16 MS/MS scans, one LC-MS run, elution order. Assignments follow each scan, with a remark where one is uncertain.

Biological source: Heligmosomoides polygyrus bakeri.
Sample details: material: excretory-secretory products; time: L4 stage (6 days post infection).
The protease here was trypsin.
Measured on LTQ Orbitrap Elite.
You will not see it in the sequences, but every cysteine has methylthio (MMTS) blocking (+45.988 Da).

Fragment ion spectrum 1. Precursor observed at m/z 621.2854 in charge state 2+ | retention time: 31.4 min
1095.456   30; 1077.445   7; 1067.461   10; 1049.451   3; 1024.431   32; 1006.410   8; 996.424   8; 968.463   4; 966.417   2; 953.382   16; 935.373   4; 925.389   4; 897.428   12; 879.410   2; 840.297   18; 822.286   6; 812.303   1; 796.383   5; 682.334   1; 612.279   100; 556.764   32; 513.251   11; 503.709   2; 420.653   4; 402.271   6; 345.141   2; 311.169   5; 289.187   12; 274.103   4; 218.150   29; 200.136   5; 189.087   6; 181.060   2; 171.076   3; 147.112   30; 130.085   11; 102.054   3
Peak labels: 147.112: y1 | 218.150: y2 | 289.187: y3 | 402.271: y4 | 682.334: y6 | 796.383: y7 | 897.428: y8 | 968.463: y9 | 513.251: y10^2 | 556.764: y11^2 | 274.103: b3 | 345.141: b4 | 840.297: b8 | 953.382: b9 | 1095.456: b11 | 130.085: y1-NH3 | 879.410: y8-H2O | 822.286: b8-H2O | 935.373: b9-H2O | 1006.410: b10-H2O | 1077.445: b11-H2O | 102.054: a1 | 189.087: a2 | 812.303: a8 | 925.389: a9 | 1067.461: a11 | 612.279: precursor-H2O^2
Call: ESGATNEEIAAK plus a sodium ion in place of a proton (+21.982 Da), site not determined
Match probability: 0.90
Protein's organism: Heligmosomoides polygyrus
Precursor neutral mass: 1240.556 Da

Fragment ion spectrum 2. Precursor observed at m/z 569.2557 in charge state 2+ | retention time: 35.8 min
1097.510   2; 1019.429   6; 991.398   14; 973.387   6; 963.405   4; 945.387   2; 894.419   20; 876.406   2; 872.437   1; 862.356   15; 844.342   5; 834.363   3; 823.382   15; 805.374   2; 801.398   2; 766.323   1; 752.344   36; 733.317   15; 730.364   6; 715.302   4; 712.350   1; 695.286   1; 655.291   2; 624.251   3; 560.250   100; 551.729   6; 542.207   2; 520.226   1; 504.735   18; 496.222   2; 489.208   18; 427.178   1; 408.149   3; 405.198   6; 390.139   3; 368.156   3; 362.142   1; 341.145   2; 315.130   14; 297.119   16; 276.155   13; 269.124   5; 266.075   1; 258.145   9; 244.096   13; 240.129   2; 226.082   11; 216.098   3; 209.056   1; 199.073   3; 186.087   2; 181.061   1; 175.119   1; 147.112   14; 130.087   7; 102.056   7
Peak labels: 147.112: y1 | 276.155: y2 | 405.198: y3 | 542.207: y4 | 655.291: y5 | 752.344: y6 | 823.382: y7 | 894.419: y8 | 504.735: y9^2 | 244.096: b2 | 315.130: b3 | 733.317: b7 | 862.356: b8 | 991.398: b9 | 130.087: y1-NH3 | 258.145: y2-H2O | 805.374: y7-H2O | 876.406: y8-H2O | 496.222: y9-NH3^2 | 226.082: b2-H2O | 297.119: b3-H2O | 368.156: b4-H2O | 715.302: b7-H2O | 844.342: b8-H2O | 973.387: b9-H2O | 102.056: a1 | 216.098: a2 | 834.363: a8 | 963.405: a9 | 560.250: precursor-H2O^2 | 186.087: internal-NA
Call: ENAAPLDEEK with a sodium ion in place of a proton (+21.982 Da); the site is not settled
Match probability: 0.90
Protein's organism: Heligmosomoides polygyrus
Precursor neutral mass: 1136.497 Da

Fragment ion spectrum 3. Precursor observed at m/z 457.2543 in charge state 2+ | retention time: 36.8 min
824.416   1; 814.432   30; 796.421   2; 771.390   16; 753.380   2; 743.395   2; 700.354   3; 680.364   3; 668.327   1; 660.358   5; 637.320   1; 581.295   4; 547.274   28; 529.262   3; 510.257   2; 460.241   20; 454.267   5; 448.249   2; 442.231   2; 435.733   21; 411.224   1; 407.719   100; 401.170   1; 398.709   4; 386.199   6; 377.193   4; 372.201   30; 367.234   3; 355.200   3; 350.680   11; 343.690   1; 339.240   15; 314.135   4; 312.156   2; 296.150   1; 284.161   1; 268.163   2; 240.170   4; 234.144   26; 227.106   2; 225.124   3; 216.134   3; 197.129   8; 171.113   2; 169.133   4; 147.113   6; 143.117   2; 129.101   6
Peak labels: 147.113: y1 | 234.144: y2 | 460.241: y4 | 547.274: y5 | 660.358: y6 | 743.395: y7 | 372.201: y7^2 | 814.432: y8 | 407.719: y8^2 | 171.113: b2 | 367.234: b4 | 454.267: b5 | 680.364: b7 | 129.101: y1-H2O | 216.134: y2-H2O | 442.231: y4-H2O | 529.262: y5-H2O | 796.421: y8-H2O | 143.117: a2 | 339.240: a4 | 448.249: precursor-H2O^2 | 169.133: internal-T[Dehydrated]L-CO | 197.129: internal-T[Dehydrated]L | 284.161: internal-T[Dehydrated]LS | 314.135: internal-SPE | 355.200: internal-AT[Dehydrated]LS | 401.170: internal-SPES
Call: VAT[Dehydrated]LSPESK
Match probability: 0.90
Formula: C40H68N10O14
Cleavages seen: 7 of 8
Protein's organism: Heligmosomoides polygyrus
Precursor neutral mass: 912.494 Da

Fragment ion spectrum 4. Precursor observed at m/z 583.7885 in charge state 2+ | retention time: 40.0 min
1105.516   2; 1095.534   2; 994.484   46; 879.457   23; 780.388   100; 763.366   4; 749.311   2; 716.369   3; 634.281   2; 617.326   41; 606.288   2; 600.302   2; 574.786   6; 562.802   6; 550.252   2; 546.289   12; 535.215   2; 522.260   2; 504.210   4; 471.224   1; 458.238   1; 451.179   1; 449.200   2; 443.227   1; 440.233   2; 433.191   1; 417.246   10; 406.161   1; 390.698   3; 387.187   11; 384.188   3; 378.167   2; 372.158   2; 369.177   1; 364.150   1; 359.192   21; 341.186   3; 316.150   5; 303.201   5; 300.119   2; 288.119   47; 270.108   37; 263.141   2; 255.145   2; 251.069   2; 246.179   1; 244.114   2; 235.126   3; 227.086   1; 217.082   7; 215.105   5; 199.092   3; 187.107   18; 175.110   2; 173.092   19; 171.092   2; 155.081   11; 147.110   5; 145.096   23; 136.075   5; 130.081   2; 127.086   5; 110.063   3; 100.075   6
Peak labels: 246.179: y2 | 303.201: y3 | 417.246: y4 | 546.289: y5 | 617.326: y6 | 780.388: y7 | 390.698: y7^2 | 879.457: y8 | 440.233: y8^2 | 994.484: y9 | 1095.534: y10 | 173.092: b2 | 288.119: b3 | 387.187: b4 | 550.252: b5 | 600.302: y6-NH3 | 763.366: y7-NH3 | 155.081: b2-H2O | 270.108: b3-H2O | 369.177: b4-H2O | 145.096: a2 | 359.192: a4 | 574.786: precursor-H2O^2 | 217.082: internal-TD | 263.141: internal-VY | 316.150: internal-TDV | 364.150: internal-YAQ[Deamidated] | 378.167: internal-DVY | 449.200: internal-DVYA | 136.075: imm(Y)
Call: ATDVYAQ[Deamidated]NGVK
Match probability: 0.90
Close rivals: ATDVYAQN[Deamidated]GVK 0.10
Formula: C50H79N13O19
Cleavages seen: 9 of 10
Protein's organism: Heligmosomoides polygyrus
Precursor neutral mass: 1165.562 Da

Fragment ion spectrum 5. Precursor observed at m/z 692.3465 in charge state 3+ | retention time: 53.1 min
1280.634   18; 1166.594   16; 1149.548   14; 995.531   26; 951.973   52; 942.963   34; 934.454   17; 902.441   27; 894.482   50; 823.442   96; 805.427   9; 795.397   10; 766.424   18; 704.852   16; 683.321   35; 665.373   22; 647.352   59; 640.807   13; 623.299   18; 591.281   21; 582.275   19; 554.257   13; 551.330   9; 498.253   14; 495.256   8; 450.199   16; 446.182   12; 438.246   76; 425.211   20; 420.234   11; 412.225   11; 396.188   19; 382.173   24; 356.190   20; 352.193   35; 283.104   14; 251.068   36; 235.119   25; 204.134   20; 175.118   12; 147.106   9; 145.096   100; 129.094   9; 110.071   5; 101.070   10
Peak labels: 204.134: y2 | 438.246: y4 | 551.330: y5 | 665.373: y6 | 766.424: y7 | 823.442: y8 | 412.225: y8^2 | 894.482: y9 | 995.531: y10 | 1166.594: y12 | 1280.634: y13 | 704.852: y14^2 | 902.441: y18^2 | 951.973: y19^2 | 554.257: b6 | 795.397: b8 | 420.234: y4-H2O | 805.427: y8-H2O | 942.963: y19-H2O^2 | 145.096: a2 | 235.119: internal-PH | 283.104: internal-N[Ammonia-loss]GQ | 356.190: internal-LQN | 382.173: internal-VN[Ammonia-loss]GQ | 396.188: internal-N[Ammonia-loss]GQL | 101.070: imm(Q) | 110.071: imm(H)
Call: TAVN[Ammonia-loss]GQLQNGNTAGTNLPHGK
Match probability: 0.45
Close rivals: TAVNGQ[Ammonia-loss]LQNGNTAGTNLPHGK 0.25
Precursor neutral mass: 2074.018 Da

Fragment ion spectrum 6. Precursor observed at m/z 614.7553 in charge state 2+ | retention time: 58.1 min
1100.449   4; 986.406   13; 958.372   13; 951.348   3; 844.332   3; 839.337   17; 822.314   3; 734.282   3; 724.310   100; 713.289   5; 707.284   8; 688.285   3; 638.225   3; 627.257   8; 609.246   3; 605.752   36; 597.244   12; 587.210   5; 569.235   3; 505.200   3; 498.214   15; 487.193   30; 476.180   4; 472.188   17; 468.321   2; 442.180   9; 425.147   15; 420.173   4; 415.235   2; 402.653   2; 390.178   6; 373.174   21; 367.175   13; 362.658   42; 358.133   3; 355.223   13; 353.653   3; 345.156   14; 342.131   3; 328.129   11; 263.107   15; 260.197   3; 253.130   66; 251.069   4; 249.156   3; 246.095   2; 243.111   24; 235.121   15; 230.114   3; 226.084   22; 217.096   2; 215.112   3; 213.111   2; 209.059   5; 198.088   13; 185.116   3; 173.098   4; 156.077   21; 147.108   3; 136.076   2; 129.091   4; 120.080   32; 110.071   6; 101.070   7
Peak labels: 156.077: y1 | 253.130: y2 | 367.175: y3 | 498.214: y4 | 627.257: y5 | 724.310: y6 | 362.658: y6^2 | 839.337: y7 | 420.173: y7^2 | 986.406: y8 | 1100.449: y9 | 243.111: b2 | 390.178: b3 | 505.200: b4 | 235.121: y2-H2O | 609.246: y5-H2O | 707.284: y6-NH3 | 353.653: y6-H2O^2 | 822.314: y7-NH3 | 226.084: b2-NH3 | 487.193: b4-H2O | 713.289: b6-H2O | 844.332: b7-H2O | 958.372: b8-H2O | 101.070: a1 | 215.112: a2 | 605.752: precursor-H2O^2 | 342.131: internal-DPE | 472.188: internal-PEMN | 110.071: imm(H) | 120.080: imm(F)
Call: QNFDPEMNPH
Match probability: 0.99
Formula: C52H73N15O18S
Cleavages seen: 9 of 9
Protein's organism: Heligmosomoides polygyrus
Precursor neutral mass: 1227.496 Da

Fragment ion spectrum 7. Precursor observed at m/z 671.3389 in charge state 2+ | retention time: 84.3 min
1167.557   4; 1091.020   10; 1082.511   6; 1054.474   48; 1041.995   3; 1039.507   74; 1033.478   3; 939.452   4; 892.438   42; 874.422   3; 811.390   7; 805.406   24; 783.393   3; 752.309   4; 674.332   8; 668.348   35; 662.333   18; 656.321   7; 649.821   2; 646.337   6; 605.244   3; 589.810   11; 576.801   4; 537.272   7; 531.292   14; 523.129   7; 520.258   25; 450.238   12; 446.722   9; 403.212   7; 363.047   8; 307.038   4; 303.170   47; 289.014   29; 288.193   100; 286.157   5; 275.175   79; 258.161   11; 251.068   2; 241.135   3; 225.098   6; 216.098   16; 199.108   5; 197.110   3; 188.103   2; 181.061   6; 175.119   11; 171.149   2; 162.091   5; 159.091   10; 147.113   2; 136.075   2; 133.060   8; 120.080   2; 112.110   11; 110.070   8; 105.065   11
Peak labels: 175.119: y1 | 531.292: y4 | 668.348: y5 | 805.406: y6 | 403.212: y6^2 | 892.438: y7 | 446.722: y7^2 | 1039.507: y8 | 520.258: y8^2 | 576.801: y9^2 | 303.170: b2 | 450.238: b3 | 537.272: b4 | 674.332: b5 | 811.390: b6 | 939.452: b7 | 1054.474: b8 | 1167.557: b9 | 874.422: y7-H2O | 656.321: b5-H2O | 162.091: a1 | 275.175: a2 | 646.337: a5 | 783.393: a6 | 662.333: precursor-H2O^2 | 225.098: internal-SH | 110.070: imm(H) | 120.080: imm(F) | 136.075: imm(Y)
Call: [Delta:H(2)C(2)]-YLFSHHQDLR
Match probability: 0.90
Cleavages seen: 9 of 9
Precursor neutral mass: 1340.663 Da

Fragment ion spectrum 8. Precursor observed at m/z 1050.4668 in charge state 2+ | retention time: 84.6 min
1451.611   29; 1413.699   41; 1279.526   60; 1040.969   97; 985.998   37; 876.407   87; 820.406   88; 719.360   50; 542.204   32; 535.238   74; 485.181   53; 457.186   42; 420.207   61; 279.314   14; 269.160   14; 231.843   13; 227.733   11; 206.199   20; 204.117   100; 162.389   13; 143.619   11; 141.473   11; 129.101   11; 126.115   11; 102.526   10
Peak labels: 420.207: y4 | 535.238: y5 | 719.360: y7 | 820.406: y8 | 876.407: y17^2 | 485.181: b4 | 542.204: b5 | 1279.526: b12 | 1451.611: b14 | 457.186: a4 | 1040.969: precursor-H2O^2
Call: SMEHGGSTESYITALDTDGK as its M+1 isotope
Match probability: 0.90
Formula: C86H135N23O36S
Cleavages seen: 8 of 19
Protein's organism: Heligmosomoides polygyrus
Precursor neutral mass: 2098.919 Da (M+1 peak)

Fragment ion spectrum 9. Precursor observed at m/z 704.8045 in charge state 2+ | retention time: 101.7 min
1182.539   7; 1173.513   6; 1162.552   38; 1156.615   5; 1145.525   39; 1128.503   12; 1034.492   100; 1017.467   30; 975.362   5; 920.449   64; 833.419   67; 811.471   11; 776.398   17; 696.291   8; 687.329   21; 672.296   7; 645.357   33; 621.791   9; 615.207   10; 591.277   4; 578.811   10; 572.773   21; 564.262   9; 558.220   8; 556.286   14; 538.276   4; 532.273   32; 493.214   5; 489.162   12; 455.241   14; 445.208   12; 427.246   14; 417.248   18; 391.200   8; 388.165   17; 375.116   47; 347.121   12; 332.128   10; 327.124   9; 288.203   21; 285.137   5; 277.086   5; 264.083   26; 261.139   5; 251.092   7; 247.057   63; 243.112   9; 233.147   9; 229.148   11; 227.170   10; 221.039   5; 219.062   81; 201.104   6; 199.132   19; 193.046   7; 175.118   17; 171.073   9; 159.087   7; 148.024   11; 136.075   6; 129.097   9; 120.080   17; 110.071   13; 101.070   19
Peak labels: 175.118: y1 | 288.203: y2 | 417.248: y3 | 532.273: y4 | 645.357: y5 | 776.398: y6 | 833.419: y7 | 920.449: y8 | 1034.492: y9 | 1162.552: y10 | 247.057: b2 | 375.116: b3 | 489.162: b4 | 1017.467: y9-NH3 | 1145.525: y10-NH3 | 572.773: y10-H2O^2 | 615.207: b6-H2O | 148.024: a1 | 219.062: a2 | 347.121: a3 | 696.291: precursor-NH3^2 | 101.070: imm(Q)
Call: [Delta:H(2)C(2)]-CAQNSGMIDELR
Match probability: 0.90
Cleavages seen: 10 of 11
Protein's organism: Heligmosomoides polygyrus
Precursor neutral mass: 1407.594 Da

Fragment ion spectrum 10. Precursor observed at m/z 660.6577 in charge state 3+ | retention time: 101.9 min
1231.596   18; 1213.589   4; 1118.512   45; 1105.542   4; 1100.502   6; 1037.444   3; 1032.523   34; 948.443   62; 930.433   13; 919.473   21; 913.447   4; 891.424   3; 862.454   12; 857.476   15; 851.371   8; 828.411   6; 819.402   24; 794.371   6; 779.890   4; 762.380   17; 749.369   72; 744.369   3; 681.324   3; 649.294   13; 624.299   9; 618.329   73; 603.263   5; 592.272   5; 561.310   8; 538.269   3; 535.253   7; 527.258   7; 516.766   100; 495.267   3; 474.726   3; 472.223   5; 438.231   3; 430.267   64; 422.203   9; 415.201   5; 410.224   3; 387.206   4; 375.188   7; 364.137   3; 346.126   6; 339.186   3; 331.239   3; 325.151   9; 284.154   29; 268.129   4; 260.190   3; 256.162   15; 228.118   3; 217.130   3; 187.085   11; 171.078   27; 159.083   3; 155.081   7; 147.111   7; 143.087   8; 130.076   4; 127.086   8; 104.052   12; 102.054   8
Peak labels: 147.111: y1 | 430.267: y4 | 561.310: y5 | 618.329: y6 | 749.369: y7 | 375.188: y7^2 | 862.454: y8 | 919.473: y9 | 1032.523: y10 | 516.766: y10^2 | 779.890: y16^2 | 828.411: y17^2 | 913.447: y19^2 | 155.081: b2 | 268.129: b3 | 325.151: b4 | 422.203: b5 | 535.253: b6 | 592.272: b7 | 649.294: b8 | 762.380: b9 | 819.402: b10 | 948.443: b11 | 1118.512: b13 | 1231.596: b14 | 744.369: b9-H2O | 930.433: b11-H2O | 1100.502: b13-H2O | 1213.589: b14-H2O | 127.086: a2 | 171.078: internal-P[Oxidation]G | 415.201: internal-P[Oxidation]GLM | 472.223: internal-P[Oxidation]GLMG | 603.263: internal-P[Oxidation]GLMGM | 102.054: imm(E) | 104.052: imm(M)
Call: GPP[Oxidation]GPP[Oxidation]GGLGEP[Oxidation]GLMGMP[Oxidation]GLK
Match probability: 0.70
Precursor neutral mass: 1978.951 Da

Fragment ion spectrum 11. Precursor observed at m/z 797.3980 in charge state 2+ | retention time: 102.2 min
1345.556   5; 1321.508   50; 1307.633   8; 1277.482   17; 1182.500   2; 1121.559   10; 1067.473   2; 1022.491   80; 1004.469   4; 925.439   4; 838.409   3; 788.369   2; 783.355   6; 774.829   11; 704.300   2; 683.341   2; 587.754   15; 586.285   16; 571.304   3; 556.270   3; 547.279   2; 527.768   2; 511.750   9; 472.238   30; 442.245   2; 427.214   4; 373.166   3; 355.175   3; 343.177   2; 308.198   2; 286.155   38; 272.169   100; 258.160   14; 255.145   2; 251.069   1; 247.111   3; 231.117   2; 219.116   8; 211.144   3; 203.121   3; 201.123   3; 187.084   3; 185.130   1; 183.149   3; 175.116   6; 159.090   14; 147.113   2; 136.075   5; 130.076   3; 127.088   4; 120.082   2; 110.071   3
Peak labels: 147.113: y1 | 838.409: y8 | 925.439: y9 | 1022.491: y10 | 511.750: y10^2 | 1121.559: y11 | 1307.633: y12 | 286.155: b2 | 472.238: b3 | 571.304: b4 | 258.160: a2 | 373.166: internal-WW | 136.075: imm(Y) | 159.090: imm(W)
Call: VWWVPSGGNYQATK as its M+1 isotope
Match probability: 0.90
Formula: C75H105N19O20
Cleavages seen: 6 of 13
Protein's organism: Heligmosomoides polygyrus
Precursor neutral mass: 1592.781 Da (M+1 peak)

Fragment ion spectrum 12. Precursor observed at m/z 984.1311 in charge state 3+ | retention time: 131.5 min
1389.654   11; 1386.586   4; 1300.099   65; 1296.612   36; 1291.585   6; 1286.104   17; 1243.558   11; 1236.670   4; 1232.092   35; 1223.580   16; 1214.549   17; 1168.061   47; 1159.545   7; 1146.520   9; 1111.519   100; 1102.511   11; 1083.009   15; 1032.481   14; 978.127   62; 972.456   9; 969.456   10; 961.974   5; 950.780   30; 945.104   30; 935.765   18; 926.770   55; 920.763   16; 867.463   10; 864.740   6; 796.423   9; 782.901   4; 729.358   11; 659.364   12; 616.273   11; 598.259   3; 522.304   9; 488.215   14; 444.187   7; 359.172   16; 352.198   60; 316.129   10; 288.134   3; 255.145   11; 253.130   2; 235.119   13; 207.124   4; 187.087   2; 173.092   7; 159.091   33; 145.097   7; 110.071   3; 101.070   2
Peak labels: 255.145: y2 | 352.198: y3 | 522.304: y5 | 659.364: y6 | 796.423: y7 | 867.463: y8 | 1236.670: y11 | 782.901: y14^2 | 1032.481: y18^2 | 1083.009: y19^2 | 1111.519: y20^2 | 1168.061: y21^2 | 1232.092: y22^2 | 1296.612: y23^2 | 864.740: y23^3 | 1389.654: y24^2 | 926.770: y24^3 | 173.092: b2 | 359.172: b3 | 488.215: b4 | 616.273: b5 | 729.358: b6 | 1386.586: b12 | 1146.520: b20^2 | 1243.558: b22^2 | 1300.099: b23^2 | 1102.511: y20-H2O^2 | 1159.545: y21-NH3^2 | 1223.580: y22-NH3^2 | 598.259: b5-H2O | 1291.585: b23-NH3^2 | 145.097: a2 | 978.127: precursor-H2O^3 | 207.124: internal-PH-CO | 235.119: internal-PH | 288.134: internal-WE-CO | 316.129: internal-WE | 444.187: internal-WEQ | 101.070: imm(Q) | 110.071: imm(H) | 159.091: imm(W)
Call: TAWEQLGTTFNDEAQQQLAHHGLPHV with a sodium ion in place of a proton (+21.982 Da) (unlocalised)
Match probability: 0.90
Protein's organism: Heligmosomoides polygyrus
Precursor neutral mass: 2949.371 Da

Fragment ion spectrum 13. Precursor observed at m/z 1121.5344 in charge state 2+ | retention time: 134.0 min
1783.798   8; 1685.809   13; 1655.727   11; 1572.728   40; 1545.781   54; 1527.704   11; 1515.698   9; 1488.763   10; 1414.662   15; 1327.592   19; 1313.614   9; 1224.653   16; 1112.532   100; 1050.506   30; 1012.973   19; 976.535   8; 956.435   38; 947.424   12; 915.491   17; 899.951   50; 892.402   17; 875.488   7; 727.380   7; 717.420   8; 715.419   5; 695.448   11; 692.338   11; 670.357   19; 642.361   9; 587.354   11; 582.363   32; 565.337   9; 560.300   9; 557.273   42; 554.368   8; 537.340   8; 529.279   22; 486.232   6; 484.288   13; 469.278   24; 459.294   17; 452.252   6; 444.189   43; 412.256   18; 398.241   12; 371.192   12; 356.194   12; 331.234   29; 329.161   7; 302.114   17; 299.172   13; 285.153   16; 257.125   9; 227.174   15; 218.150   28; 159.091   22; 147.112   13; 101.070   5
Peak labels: 147.112: y1 | 218.150: y2 | 331.234: y3 | 459.294: y4 | 587.354: y5 | 715.419: y6 | 915.491: y8 | 1313.614: y11 | 1414.662: y12 | 1515.698: y13 | 1572.728: y14 | 1685.809: y15 | 899.951: y16^2 | 1050.506: y18^2 | 329.161: b3 | 444.189: b4 | 557.273: b5 | 670.357: b6 | 727.380: b7 | 1327.592: b12 | 1655.727: b15 | 1783.798: b16 | 529.279: a5 | 642.361: a6 | 1112.532: precursor-H2O^2 | 227.174: internal-LL | 257.125: internal-QQ | 302.114: internal-WD | 101.070: imm(Q) | 159.091: imm(W)
Call: AAWDLLGTTFNDEAQQQLAK plus a sodium ion in place of a proton (+21.982 Da), site not determined
Match probability: 0.90
Protein's organism: Heligmosomoides polygyrus
Precursor neutral mass: 2241.054 Da

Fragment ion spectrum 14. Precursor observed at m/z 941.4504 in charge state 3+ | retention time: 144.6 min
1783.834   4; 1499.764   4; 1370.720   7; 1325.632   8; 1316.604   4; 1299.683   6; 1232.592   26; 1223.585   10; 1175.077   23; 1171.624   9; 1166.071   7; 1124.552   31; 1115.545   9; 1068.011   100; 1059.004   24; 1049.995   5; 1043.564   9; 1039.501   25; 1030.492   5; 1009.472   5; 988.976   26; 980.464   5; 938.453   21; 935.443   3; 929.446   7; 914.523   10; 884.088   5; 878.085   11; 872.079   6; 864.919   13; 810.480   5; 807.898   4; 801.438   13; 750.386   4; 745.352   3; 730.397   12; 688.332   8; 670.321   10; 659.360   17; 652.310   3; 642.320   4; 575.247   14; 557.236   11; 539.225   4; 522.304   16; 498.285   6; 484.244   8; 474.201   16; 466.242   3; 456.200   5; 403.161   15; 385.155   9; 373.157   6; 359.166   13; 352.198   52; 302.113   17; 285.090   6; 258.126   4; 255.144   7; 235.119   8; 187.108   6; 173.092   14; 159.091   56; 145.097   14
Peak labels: 255.144: y2 | 352.198: y3 | 522.304: y5 | 659.360: y6 | 730.397: y7 | 801.438: y8 | 914.523: y9 | 1043.564: y10 | 1171.624: y11 | 1299.683: y12 | 1370.720: y13 | 1499.764: y14 | 750.386: y14^2 | 807.898: y15^2 | 864.919: y16^2 | 938.453: y17^2 | 988.976: y18^2 | 1039.501: y19^2 | 1068.011: y20^2 | 1124.552: y21^2 | 1175.077: y22^2 | 1232.592: y23^2 | 1325.632: y24^2 | 884.088: y24^3 | 173.092: b2 | 474.201: b4 | 575.247: b5 | 688.332: b6 | 745.352: b7 | 980.464: y18-NH3^2 | 1030.492: y19-H2O^2 | 1059.004: y20-H2O^2 | 1115.545: y21-H2O^2 | 1166.071: y22-H2O^2 | 1223.585: y23-H2O^2 | 557.236: b5-H2O | 670.321: b6-H2O | 929.446: b9-H2O | 145.097: a2 | 935.443: precursor-H2O^3 | 235.119: internal-PH | 258.126: internal-AW | 302.113: internal-WD | 403.161: internal-WDT | 159.091: imm(W)
Call: TAWDTLGTTFNDEAQQQ[Deamidated]LAAHGLPHV
Match probability: 0.95
Formula: C124H184N34O42
Cleavages seen: 22 of 25
Precursor neutral mass: 2821.329 Da

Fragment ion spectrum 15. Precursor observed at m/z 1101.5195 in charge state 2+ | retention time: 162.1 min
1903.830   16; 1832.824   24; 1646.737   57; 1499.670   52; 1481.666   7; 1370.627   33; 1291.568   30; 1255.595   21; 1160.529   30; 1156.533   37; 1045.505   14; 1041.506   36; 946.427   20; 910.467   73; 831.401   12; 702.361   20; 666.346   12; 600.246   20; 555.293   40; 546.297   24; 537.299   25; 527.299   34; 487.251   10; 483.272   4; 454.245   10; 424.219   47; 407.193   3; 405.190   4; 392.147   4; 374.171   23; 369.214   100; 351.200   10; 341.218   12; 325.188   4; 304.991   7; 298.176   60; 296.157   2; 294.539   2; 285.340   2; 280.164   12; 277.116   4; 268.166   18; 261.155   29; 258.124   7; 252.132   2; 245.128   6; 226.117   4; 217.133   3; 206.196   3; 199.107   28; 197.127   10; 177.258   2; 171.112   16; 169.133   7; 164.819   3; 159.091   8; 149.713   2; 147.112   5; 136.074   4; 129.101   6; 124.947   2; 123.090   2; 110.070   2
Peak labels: 147.112: y1 | 261.155: y2 | 424.219: y3 | 537.299: y4 | 666.346: y5 | 910.467: y7 | 1041.506: y8 | 1156.533: y9 | 1255.595: y10 | 1370.627: y11 | 1499.670: y12 | 1646.737: y13 | 1832.824: y14 | 199.107: b2 | 298.176: b3 | 369.214: b4 | 555.293: b5 | 702.361: b6 | 831.401: b7 | 946.427: b8 | 1045.505: b9 | 1160.529: b10 | 1291.568: b11 | 129.101: y1-H2O | 407.193: y3-NH3 | 1481.666: y12-H2O | 280.164: b3-H2O | 351.200: b4-H2O | 171.112: a2 | 341.218: a4 | 527.299: a5 | 169.133: internal-PV-CO | 197.127: internal-PV | 217.133: internal-PF-CO | 245.128: internal-PF | 258.124: internal-AW | 268.166: internal-PVA | 277.116: internal-FE | 374.171: internal-PFQ[Deamidated] | 392.147: internal-FED | 405.190: internal-AWF | 454.245: internal-PVAW | 487.251: internal-PFQ[Deamidated]I | 136.074: imm(Y) | 159.091: imm(W)
Call: TPVAWFEDVDMPFQ[Deamidated]IYNK as its M+1 isotope
Match probability: 0.90
Formula: C104H145N21O30S
Cleavages seen: 15 of 17
Protein's organism: Heligmosomoides polygyrus
Precursor neutral mass: 2201.024 Da (M+1 peak)

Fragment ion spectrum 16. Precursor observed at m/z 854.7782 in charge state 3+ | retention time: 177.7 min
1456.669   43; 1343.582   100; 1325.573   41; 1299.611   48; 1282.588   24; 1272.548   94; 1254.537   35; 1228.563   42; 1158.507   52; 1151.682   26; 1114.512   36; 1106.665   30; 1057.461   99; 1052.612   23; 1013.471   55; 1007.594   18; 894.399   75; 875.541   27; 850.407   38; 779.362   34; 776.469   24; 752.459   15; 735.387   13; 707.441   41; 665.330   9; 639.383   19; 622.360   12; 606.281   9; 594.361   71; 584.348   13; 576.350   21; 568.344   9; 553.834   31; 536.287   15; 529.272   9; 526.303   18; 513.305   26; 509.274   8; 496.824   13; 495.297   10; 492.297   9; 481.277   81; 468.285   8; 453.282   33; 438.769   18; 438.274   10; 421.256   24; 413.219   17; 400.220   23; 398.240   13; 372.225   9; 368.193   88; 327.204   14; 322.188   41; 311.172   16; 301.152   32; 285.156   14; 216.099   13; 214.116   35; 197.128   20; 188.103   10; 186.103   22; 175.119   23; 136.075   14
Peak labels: 175.119: y1 | 322.188: y2 | 421.256: y3 | 536.287: y4 | 665.330: y5 | 779.362: y6 | 894.399: y7 | 1057.461: y8 | 1158.507: y9 | 1272.548: y10 | 1343.582: y11 | 1456.669: y12 | 197.128: b2 | 311.172: b3 | 368.193: b4 | 481.277: b5 | 594.361: b6 | 707.441: b7 | 1007.594: b10 | 1106.665: b11 | 1254.537: y10-H2O | 1325.573: y11-H2O | 576.350: b6-H2O | 776.469: b8-H2O | 875.541: b9-H2O | 453.282: a5 | 188.103: internal-NT-CO | 216.099: internal-NT | 285.156: internal-NGL | 301.152: internal-SVN | 327.204: internal-NVL | 398.240: internal-NGLL | 400.220: internal-SVNV | 136.075: imm(Y)
Call: [Delta:H(2)C(2)]-LGNGLLLSVNVLANTYDNEDVFR
Match probability: 0.80
Precursor neutral mass: 2561.313 Da